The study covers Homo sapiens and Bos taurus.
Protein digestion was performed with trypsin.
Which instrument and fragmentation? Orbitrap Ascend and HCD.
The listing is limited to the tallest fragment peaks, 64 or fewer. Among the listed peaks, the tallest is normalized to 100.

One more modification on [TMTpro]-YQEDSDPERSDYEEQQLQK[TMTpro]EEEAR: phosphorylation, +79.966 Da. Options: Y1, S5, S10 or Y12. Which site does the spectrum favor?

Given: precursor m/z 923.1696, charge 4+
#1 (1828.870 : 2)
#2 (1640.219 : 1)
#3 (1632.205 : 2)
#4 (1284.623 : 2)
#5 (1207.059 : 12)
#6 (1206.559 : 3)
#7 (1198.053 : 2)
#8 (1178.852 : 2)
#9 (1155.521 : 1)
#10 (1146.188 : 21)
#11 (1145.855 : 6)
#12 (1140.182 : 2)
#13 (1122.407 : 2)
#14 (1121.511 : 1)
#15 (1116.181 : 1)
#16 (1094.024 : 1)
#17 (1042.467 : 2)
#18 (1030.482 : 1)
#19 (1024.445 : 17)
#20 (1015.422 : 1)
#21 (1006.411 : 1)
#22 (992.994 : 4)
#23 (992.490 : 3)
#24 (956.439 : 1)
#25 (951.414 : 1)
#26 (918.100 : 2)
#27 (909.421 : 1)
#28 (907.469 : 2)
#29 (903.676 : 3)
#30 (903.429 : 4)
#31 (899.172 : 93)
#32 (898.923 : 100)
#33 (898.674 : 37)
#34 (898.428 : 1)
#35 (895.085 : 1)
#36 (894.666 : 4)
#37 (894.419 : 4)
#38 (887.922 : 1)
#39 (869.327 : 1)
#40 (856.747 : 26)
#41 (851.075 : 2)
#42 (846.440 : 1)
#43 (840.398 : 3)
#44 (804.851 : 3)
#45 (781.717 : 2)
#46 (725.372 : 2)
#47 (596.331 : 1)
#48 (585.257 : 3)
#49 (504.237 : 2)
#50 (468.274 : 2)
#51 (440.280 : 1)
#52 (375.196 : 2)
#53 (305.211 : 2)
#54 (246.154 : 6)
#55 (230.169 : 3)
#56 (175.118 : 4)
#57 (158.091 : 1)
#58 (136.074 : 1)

Site: S5. Peptide: [TMTpro]-YQEDS[Phospho]DPERSDYEEQQLQK[TMTpro]EEEAR. Compatible with b1 at 468.274, b3 at 725.372 and b4 at 840.398: S5. Not compatible: Y1. Checked against y18^3 at 856.747, y19^3 at 895.085 and y18^2 at 1284.623: S5 fits, no fit for S10. The assignment to S5 agrees with y18^3 at 856.747, y13^2 at 992.490 and y18^2 at 1284.623, while the assignment to Y12 does not.

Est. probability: 90%
Could also be: [TMTpro]-YQEDSDPERS[Phospho]DYEEQQLQK[TMTpro]EEEAR, 5%
Peaks accounted for (top candidate): y1 at 175.118; y2 at 246.154; y3 at 375.196; y4 at 504.237; y11^2 at 846.440; y13^2 at 992.490; y18^2 at 1284.623; y18^3 at 856.747; y19^3 at 895.085; b1 at 468.274; b2 at 596.331; b3 at 725.372; b4 at 840.398; y1-17 at 158.091; b5-98 at 909.421; b6-98 at 1024.445; b11-98^2 at 804.851; b14-98^2 at 1015.422; a1 at 440.280; parent-98^4 at 898.674; internal-PERSD at 585.257; Y immonium at 136.074; intact tag at 305.211; parent-98^4 13C at 898.923; parent-98^4 13C2 at 899.172; y13^2 13C at 992.994